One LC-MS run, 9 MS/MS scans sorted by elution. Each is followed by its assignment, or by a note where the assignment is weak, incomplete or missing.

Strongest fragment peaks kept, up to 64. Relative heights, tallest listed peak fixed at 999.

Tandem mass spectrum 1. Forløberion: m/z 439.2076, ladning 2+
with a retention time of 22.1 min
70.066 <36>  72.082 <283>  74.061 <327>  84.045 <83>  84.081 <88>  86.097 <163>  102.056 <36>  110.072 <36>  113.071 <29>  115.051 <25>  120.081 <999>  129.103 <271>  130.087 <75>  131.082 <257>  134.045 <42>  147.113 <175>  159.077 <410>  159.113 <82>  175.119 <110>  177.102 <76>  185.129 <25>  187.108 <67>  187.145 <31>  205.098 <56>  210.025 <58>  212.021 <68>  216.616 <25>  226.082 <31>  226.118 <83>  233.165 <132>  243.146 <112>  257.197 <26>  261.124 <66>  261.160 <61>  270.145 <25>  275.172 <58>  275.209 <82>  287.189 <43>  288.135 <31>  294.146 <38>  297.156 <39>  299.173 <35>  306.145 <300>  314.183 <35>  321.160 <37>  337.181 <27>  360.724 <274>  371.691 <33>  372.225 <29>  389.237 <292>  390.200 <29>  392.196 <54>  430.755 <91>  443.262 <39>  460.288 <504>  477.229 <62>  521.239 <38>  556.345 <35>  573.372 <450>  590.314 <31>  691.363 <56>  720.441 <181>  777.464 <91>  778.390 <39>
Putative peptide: ENLEAC[Propionamide]K
Posterior probability: 40%
Other candidates: anything else 60%
Measured neutral mass: 876.401 Da
Annotated peaks: {"imm E-18": 84.045, "imm K-17": 84.081, "imm L/I": 86.097, "a1": 102.056, "y1-18": 129.103, "y1-17": 130.087, "y1": 147.113, "b2-18": 226.082, "y4^2+": 261.124, "y2": 321.160, "y3": 392.196, "y4": 521.239}

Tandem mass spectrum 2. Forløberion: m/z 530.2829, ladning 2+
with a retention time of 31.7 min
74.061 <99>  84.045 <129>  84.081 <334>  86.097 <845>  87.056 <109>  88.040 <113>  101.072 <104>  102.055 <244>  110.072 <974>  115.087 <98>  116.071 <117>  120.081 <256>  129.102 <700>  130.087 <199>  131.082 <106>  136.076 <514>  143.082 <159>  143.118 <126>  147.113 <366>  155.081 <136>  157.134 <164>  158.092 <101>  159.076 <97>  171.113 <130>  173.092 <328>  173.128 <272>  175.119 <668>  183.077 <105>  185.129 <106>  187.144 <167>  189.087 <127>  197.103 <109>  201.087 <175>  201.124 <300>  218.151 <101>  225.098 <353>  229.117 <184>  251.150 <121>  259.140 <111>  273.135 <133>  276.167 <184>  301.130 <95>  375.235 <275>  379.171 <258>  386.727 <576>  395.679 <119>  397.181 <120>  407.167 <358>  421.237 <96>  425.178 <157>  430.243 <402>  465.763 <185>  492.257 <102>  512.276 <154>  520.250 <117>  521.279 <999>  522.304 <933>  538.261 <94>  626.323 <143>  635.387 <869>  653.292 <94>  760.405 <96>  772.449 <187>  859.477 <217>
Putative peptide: not identified
Measured neutral mass: 1058.551 Da

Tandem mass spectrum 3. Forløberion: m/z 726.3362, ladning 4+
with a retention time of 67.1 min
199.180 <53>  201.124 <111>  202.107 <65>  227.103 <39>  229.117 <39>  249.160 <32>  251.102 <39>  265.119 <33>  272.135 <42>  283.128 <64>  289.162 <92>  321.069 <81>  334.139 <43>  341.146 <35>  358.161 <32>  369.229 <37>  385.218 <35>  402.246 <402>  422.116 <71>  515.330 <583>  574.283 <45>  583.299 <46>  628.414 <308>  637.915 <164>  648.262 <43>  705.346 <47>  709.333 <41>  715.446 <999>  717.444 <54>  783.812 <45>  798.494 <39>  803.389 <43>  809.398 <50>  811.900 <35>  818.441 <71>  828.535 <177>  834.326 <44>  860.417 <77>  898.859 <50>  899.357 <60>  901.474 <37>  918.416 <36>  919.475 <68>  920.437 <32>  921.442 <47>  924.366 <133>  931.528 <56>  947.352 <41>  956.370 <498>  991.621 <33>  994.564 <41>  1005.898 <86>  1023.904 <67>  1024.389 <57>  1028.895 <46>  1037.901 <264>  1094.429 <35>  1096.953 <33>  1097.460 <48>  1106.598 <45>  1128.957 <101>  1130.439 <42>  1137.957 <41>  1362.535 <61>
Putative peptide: C[Carbamidomethyl]C[Carbamidomethyl]TKPESERM[Oxidation]PC[Propionamide]TEDYLSLILNR
Posterior probability: 70%
Other candidates: anything else 30%
Measured neutral mass: 2901.316 Da
Annotated peaks: {"internal LS": 201.124, "internal PE": 227.103, "y2-17": 272.135, "y2": 289.162, "b2": 321.069, "y3-17": 385.218, "y3": 402.246, "b3": 422.116, "y4": 515.330, "y5": 628.414, "b15^3+": 637.915, "b10^2+": 648.262, "y6": 715.446, "b12^2+": 783.812, "y7": 828.535, "b14^2+": 898.859, "b14^2+ 13C": 899.357, "b15^2+": 956.370, "b16-18^2+": 1028.895, "b16^2+": 1037.901, "b18-18^2+": 1128.957, "b18^2+": 1137.957}

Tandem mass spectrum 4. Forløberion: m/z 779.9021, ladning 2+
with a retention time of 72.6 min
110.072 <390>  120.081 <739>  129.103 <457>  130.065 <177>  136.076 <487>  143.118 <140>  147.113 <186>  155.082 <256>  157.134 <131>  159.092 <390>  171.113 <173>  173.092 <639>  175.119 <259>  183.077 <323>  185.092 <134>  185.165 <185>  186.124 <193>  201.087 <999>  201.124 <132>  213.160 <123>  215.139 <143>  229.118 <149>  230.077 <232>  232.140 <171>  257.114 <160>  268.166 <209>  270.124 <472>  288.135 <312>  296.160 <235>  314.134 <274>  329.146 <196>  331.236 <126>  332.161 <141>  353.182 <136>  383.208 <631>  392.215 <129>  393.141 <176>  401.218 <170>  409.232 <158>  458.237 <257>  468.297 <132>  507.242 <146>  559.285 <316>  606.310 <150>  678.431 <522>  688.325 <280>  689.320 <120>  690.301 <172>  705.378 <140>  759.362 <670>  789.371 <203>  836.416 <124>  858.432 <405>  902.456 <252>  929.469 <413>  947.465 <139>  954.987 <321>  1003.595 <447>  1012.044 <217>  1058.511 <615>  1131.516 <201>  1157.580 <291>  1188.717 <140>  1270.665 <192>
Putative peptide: WTLVEAVAETPEGR isolated at M+1
Posterior probability: 99%
Mods: none; Molecular formula: C69H108N18O23; Calculated mass: 1556.7835 Da; Measured neutral mass: 1557.790 Da (M+1 peak)
Annotated peaks: {"imm W": 159.092, "y1": 175.119, "y2": 232.140, "b2-18": 270.124, "b2": 288.135, "b3-18": 383.208, "b3": 401.218, "y4": 458.237, "y5": 559.285, "y6": 688.325, "y7": 759.362, "y8": 858.432, "y9": 929.469, "y10": 1058.511, "y11": 1157.580, "y12": 1270.665}

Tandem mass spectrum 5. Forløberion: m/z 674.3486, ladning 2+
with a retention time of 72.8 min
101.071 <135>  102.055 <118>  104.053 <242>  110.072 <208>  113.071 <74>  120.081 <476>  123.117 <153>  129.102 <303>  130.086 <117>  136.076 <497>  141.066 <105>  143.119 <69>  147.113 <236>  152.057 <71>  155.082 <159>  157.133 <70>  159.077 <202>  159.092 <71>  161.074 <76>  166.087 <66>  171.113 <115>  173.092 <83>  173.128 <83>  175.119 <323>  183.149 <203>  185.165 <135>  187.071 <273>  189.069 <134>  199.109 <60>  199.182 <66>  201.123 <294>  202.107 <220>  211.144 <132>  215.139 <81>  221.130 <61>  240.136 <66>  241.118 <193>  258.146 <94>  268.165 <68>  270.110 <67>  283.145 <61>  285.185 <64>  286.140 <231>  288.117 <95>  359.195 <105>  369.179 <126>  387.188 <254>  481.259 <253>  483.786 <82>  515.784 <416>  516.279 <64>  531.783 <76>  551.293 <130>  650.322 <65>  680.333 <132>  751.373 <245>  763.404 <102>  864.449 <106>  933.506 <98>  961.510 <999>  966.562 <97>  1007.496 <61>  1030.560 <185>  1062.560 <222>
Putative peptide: N[Deamidated]AVTPLAEFQTR
Posterior probability: 98%
Mods: deamidation on N1; Molecular formula: C59H94N16O20; Calculated mass: 1346.6830 Da; Measured neutral mass: 1346.683 Da
Annotated peaks: {"imm Q": 101.071, "imm E": 102.055, "imm F": 120.081, "a2": 159.077, "y1": 175.119, "b2": 187.071, "a3": 258.146, "b3": 286.140, "a4": 359.195, "b4-18": 369.179, "b4": 387.188, "y8^2+": 481.259, "y9^2+": 531.783, "y4": 551.293, "y5": 680.333, "y6": 751.373, "y8": 961.510, "y9": 1062.560}

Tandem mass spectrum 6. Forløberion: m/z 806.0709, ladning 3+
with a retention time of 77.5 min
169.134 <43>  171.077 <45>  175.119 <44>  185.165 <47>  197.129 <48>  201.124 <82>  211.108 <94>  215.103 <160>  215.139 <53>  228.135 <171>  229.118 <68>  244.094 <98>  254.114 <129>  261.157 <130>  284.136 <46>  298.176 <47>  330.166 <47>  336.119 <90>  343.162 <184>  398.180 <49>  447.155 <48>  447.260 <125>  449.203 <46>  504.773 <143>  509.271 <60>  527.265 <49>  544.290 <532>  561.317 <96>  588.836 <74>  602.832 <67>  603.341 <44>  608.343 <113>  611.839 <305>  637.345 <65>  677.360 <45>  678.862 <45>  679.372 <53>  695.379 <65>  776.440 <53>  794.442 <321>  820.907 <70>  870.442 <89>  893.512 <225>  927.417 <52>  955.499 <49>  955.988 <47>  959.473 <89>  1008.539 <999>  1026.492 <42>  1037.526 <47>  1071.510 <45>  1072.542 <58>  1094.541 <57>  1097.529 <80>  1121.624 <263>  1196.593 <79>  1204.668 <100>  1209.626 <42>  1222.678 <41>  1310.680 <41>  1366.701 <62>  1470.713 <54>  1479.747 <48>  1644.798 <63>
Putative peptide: VQDYGIVAVC[Carbamidomethyl]THLGC[Carbamidomethyl]VVPWNK isolated at M+1
Posterior probability: 99%
Mods: carbamidomethylation on C10 and carbamidomethylation on C15; Molecular formula: C108H167N29O30S2; Calculated mass: 2414.1875 Da; Measured neutral mass: 2415.191 Da (M+1 peak)
Annotated peaks: {"b2-17": 211.108, "b2": 228.135, "y2": 261.157, "internal DYG": 336.119, "b3": 343.162, "internal PWN": 398.180, "internal DYGI": 449.203, "y4-17": 527.265, "y4": 544.290, "y14^2+": 820.907, "y15^2+": 870.442, "y17^2+": 955.499, "y8": 959.473, "y19^2+": 1094.541, "y10": 1209.626, "y11": 1310.680, "y12": 1470.713}

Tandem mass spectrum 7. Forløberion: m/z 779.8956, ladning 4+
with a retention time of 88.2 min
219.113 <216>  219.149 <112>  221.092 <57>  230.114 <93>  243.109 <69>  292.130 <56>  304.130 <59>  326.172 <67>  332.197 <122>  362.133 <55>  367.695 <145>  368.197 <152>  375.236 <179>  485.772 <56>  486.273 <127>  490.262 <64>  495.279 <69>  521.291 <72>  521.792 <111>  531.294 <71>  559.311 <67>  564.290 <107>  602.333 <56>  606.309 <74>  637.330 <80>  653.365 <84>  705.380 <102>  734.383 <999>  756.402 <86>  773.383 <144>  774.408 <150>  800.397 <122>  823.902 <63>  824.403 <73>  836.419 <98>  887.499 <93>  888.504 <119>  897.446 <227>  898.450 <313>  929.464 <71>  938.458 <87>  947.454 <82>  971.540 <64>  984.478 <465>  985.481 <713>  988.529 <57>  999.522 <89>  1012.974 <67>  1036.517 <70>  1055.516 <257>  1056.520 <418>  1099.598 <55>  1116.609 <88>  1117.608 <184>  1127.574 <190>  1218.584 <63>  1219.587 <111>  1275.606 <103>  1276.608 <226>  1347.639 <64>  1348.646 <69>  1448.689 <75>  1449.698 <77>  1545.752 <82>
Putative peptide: FVP[Oxidation]GLGISGAMPVEVTPFC[Propionamide]WEHTLNTVK
Posterior probability: 20%
Other candidates: FVPGLGISGAM[Oxidation]PVEVTPFC[Propionamide]WEHTLNTVK 15%; anything else 65%
Measured neutral mass: 3115.553 Da
Annotated peaks for the first candidate: {"a2": 219.149, "a3": 332.197, "y9^2+": 564.290, "y12^2+": 773.383, "y13^2+": 823.902, "y13^2+ 13C": 824.403, "y15-17^2+": 929.464, "y9": 1127.574, "y11": 1448.689, "y11 13C": 1449.698, "y12": 1545.752}

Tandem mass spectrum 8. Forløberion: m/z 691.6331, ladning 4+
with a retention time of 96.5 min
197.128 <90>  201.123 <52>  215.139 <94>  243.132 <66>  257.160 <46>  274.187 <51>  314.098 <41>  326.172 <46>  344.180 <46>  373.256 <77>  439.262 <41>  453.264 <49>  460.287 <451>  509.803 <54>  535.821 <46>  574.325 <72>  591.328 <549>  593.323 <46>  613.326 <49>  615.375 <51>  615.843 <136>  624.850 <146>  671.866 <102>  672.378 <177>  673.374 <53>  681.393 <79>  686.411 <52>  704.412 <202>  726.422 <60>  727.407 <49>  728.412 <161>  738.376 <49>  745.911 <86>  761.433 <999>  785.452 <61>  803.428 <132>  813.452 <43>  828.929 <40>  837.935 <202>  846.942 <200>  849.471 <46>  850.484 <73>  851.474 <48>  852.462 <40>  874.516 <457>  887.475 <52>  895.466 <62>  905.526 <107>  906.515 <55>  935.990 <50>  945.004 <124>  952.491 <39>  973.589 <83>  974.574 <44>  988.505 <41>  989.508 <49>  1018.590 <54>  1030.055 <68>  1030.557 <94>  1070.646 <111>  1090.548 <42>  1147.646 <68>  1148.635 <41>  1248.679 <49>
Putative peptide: TKHPNLTILETIEDSPVLGLMSVVR isolated at M+1
Posterior probability: 99%
Mods: none; Molecular formula: C122H208N32O38S; Calculated mass: 2761.5048 Da; Measured neutral mass: 2762.503 Da (M+1 peak)
Annotated peaks: {"internal PV": 197.128, "internal LT": 215.139, "internal LE": 243.132, "y2-17": 257.160, "y2": 274.187, "internal LET-18": 326.172, "internal LET": 344.180, "y3": 373.256, "b8^2+": 453.264, "y4": 460.287, "b9^2+": 509.803, "y10^2+": 535.821, "b10^2+": 574.325, "y5": 591.328, "b11-18^2+": 615.843, "b11^2+": 624.850, "b6-18": 673.374, "b12^2+": 681.393, "y6": 704.412, "b13^2+": 745.911, "y7": 761.433, "b14^2+": 803.428, "b15-18^2+": 837.935, "b15^2+": 846.942, "y8": 874.516, "b16^2+": 895.466, "b8": 905.526, "b17-18^2+": 935.990, "b17^2+": 945.004, "y9": 973.589, "b19^2+": 1030.055, "b19^2+ 13C": 1030.557, "y10": 1070.646, "b10": 1147.646}

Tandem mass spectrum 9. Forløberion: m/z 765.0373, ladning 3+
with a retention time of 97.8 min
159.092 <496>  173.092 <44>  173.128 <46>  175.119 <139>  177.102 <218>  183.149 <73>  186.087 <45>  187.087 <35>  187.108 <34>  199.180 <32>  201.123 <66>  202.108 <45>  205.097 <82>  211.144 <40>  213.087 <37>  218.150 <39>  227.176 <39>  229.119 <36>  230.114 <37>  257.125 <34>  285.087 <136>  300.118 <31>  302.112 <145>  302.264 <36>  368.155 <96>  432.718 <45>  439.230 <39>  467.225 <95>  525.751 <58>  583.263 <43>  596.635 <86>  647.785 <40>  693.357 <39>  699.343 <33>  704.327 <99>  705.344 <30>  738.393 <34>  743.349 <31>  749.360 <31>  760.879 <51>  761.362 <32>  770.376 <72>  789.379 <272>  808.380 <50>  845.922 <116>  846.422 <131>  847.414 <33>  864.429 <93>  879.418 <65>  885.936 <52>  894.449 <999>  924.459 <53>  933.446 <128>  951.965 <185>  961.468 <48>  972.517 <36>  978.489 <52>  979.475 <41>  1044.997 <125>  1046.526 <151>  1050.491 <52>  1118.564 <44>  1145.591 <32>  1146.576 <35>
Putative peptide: GFWDPLGLLEDADQERFER
Posterior probability: 99%
Mods: none; Molecular formula: C103H149N27O33; Calculated mass: 2292.0811 Da; Measured neutral mass: 2292.090 Da
Annotated peaks: {"imm W": 159.092, "y1": 175.119, "a2": 177.102, "internal PL-28": 183.149, "b2-18": 187.087, "internal LL-28": 199.180, "b2": 205.097, "internal PL": 211.144, "internal DP": 213.087, "internal LL": 227.176, "internal WD": 302.112, "y6^2+": 432.718, "y8^2+": 525.751, "y9^2+": 583.263, "y10^2+": 647.785, "y11^2+": 704.327, "y13^2+": 789.379, "y14^2+": 845.922, "y6-18": 846.422, "y6": 864.429, "y15-17^2+": 885.936, "y15^2+": 894.449, "y16^2+": 951.965, "y17^2+": 1044.997, "y8": 1050.491}

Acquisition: Biological source: Ectocarpus siliculosus. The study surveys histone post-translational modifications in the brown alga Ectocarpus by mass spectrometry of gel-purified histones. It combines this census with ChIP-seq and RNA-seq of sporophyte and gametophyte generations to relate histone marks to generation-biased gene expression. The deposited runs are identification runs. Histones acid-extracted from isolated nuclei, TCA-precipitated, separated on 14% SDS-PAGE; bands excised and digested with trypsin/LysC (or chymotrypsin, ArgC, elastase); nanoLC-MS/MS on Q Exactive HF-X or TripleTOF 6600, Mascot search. Recorded for this sample: strain: Ec32; material: histones from isolated nuclei; extract: acid-extracted histones, SDS-PAGE gel band, protease digest. Protease for the digest: trypsin. Fragment spectra were generated by HCD and measured on Q Exactive HF-X.